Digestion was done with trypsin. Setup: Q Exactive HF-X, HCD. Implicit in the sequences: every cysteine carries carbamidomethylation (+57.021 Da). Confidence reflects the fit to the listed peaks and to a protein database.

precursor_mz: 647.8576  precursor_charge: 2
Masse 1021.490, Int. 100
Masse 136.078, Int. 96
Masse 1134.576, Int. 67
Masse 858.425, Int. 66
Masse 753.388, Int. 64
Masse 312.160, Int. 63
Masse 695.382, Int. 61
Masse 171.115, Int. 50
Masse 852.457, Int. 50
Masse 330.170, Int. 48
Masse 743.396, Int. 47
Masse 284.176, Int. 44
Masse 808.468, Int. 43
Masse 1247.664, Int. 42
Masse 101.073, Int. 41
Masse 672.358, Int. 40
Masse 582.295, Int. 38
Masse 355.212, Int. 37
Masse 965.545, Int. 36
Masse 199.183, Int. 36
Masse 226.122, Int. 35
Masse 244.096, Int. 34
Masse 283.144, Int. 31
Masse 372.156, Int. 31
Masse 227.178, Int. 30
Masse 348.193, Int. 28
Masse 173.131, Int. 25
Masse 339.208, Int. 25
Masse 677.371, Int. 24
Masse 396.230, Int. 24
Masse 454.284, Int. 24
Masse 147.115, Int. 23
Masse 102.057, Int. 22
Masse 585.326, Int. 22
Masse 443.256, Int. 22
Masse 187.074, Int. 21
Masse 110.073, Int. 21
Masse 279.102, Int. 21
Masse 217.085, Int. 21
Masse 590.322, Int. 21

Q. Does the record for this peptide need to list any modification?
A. No, none.

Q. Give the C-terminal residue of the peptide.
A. Lysine, written K.

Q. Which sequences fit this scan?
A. DTILVYLENSK (99%)

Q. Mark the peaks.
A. {"imm(Y)": 136.078, "y6": 753.388, "b3-H2O": 312.160, "y7": 852.457, "b3": 330.170, "y8": 965.545, "y3": 348.193, "y1": 147.115, "imm(E)": 102.057, "b4": 443.256, "b2": 217.085, "y5": 590.322}
Probably mixed in: LGEGPQIIIYDASMVAHK/3 at m/z 648.02, with b2 171.115, y2 284.176, y3 355.212, y4 454.284, b6 582.295, y5 585.326, y6 672.358, b7 695.382, y7 743.396, b8 808.468, y8 858.425, y9 1021.490, y10 1134.576, y11 1247.664